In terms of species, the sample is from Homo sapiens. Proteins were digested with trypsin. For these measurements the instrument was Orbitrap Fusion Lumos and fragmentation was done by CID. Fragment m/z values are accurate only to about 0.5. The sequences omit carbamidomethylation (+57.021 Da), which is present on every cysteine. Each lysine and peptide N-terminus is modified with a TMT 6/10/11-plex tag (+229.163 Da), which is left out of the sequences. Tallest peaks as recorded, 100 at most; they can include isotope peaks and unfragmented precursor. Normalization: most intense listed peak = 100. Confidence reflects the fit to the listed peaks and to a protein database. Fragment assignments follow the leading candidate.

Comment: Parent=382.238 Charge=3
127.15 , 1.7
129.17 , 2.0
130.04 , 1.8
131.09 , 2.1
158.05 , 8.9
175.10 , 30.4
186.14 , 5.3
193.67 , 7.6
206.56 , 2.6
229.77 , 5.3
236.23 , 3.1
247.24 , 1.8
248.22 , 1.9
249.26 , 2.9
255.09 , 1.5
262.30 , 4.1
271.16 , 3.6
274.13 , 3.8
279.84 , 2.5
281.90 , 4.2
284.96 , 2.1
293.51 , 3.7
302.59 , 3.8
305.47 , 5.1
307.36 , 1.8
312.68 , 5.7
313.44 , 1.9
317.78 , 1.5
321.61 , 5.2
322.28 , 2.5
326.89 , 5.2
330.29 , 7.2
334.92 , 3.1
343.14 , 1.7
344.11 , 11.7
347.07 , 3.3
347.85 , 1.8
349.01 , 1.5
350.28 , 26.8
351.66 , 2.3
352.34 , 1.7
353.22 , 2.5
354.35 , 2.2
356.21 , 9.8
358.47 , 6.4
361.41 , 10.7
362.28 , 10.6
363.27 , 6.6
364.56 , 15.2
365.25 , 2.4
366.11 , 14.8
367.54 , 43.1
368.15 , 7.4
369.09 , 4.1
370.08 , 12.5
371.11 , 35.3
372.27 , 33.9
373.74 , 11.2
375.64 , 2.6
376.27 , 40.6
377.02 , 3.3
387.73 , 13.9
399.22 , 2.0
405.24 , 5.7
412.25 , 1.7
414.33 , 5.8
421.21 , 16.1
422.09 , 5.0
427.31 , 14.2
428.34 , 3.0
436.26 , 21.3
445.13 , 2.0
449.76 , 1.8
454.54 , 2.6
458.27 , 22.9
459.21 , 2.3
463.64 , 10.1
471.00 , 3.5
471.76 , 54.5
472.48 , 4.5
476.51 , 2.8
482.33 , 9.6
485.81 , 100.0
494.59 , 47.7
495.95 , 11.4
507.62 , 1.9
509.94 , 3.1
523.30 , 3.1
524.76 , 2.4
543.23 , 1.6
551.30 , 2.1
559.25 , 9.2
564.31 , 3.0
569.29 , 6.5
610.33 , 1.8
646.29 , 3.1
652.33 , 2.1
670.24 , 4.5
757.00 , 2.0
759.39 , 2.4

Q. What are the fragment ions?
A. [(158.05, "y1-NH3"), (175.10, "y1"), (274.13, "y2"), (344.11, "b4++"), (371.11, "y3"), (376.27, "p-H2O+++"), (387.73, "b5++"), (427.31, "b6-H2O++"), (436.26, "b6++"), (458.27, "y4"), (459.21, "y4 isotope"), (482.33, "b2-NH3"), (485.81, "b7++"), (559.25, "y5"), (646.29, "y6"), (759.39, "y7")]

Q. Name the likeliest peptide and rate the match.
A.
1) RLSTSPVR 99%

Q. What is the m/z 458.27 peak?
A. m/z 458.27, ion y4, the last 4 residues (SPVR), charge 1+.

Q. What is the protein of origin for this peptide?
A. Band 4.1-like protein 3 (EPB41L3, Q9Y2J2), residues 758 to 765.